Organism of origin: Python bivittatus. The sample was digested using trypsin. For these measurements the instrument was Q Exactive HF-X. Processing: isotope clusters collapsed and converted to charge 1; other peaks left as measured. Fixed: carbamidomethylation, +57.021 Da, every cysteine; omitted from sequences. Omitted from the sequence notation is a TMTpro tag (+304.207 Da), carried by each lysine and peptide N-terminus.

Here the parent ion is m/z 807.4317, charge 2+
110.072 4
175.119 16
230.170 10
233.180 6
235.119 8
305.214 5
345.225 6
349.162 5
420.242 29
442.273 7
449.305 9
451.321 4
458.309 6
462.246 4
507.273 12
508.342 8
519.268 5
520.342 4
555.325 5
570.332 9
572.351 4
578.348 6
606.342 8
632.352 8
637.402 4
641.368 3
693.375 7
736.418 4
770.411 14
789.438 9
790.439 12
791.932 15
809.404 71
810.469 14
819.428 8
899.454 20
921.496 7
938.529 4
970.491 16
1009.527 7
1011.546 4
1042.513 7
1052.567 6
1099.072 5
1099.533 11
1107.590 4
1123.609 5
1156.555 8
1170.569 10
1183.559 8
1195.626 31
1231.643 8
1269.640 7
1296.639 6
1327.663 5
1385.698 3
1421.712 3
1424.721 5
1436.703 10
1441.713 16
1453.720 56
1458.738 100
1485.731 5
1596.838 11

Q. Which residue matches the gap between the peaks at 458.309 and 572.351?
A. The distance between the peaks is 114.042, which fits the residue mass of asparagine (N), 114.043.

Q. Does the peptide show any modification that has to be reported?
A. Nope.

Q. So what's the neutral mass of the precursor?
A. Take the m/z, subtract 1.00728, multiply what remains by 2, and you get 1612.849 Da.

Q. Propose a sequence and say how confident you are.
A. DSVSDPHNLGIR - 0.99

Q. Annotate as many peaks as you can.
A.
110.072,imm. H
175.119,y1
305.214,cleaved tag
345.225,y3
349.162,int. PHN
420.242,b1
458.309,y4
462.246,int. PHNL
507.273,b2
519.268,int. PHNLG
555.325,y5-17
572.351,y5
578.348,a3
606.342,b3
632.352,int. PHNLGI
693.375,b4
789.438,y7-17
921.496,y8
1042.513,b7
1107.590,y10
1156.555,b8
1269.640,b9

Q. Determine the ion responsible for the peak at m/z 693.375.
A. The peak at m/z 693.375 belongs to b4, i.e. the first 4 residues (DSVS), charge 1+.

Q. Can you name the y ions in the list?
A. y1, y3, y4, y5, y8 and y10.

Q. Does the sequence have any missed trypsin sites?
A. No missed sites.

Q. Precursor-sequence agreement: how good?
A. The calculated m/z is 807.4320, so the error is -0.3 ppm.